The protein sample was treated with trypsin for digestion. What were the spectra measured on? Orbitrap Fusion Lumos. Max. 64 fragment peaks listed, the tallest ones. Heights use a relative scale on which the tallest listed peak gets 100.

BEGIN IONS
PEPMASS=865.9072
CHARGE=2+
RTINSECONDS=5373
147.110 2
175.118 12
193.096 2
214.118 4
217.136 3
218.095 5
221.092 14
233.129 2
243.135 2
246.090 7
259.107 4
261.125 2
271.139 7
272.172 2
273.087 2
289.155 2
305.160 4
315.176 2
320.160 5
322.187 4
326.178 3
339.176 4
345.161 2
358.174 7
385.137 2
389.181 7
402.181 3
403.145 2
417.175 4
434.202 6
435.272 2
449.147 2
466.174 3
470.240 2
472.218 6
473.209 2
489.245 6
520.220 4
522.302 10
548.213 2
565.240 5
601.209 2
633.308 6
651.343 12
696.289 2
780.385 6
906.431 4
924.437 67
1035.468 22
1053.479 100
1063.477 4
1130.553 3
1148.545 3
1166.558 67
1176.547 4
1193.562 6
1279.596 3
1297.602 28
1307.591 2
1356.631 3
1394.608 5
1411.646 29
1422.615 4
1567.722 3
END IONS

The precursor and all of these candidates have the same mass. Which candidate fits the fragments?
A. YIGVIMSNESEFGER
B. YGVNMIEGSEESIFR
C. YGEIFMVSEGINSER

B, namely YGVNMIEGSEESIFR. Matched b and y fragment ions: 2 for A, 16 for B and 3 for C.

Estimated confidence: secure
Explained peaks:
- 175.118: y1
- 193.096: a2
- 214.118: int(VN)
- 218.095: int(NM-CO)
- 221.092: b2
- 243.135: int(IE)
- 246.090: int(NM)
- 271.139: int(GVN)
- 305.160: y2-NH3
- 320.160: b3
- 322.187: y2
- 402.181: int(GVNM)
- 403.145: int(EGSE)
- 417.175: b4-NH3
- 434.202: b4
- 435.272: y3
- 522.302: y4
- 548.213: b5-NH3
- 565.240: b5
- 651.343: y5
- 780.385: y6
- 906.431: y8-H2O
- 924.437: y8
- 1035.468: y9-H2O
- 1053.479: y9
- 1148.545: y10-H2O
- 1166.558: y10
- 1279.596: y11-H2O
- 1297.602: y11
- 1394.608: y12-NH3
- 1411.646: y12
- 1567.722: y14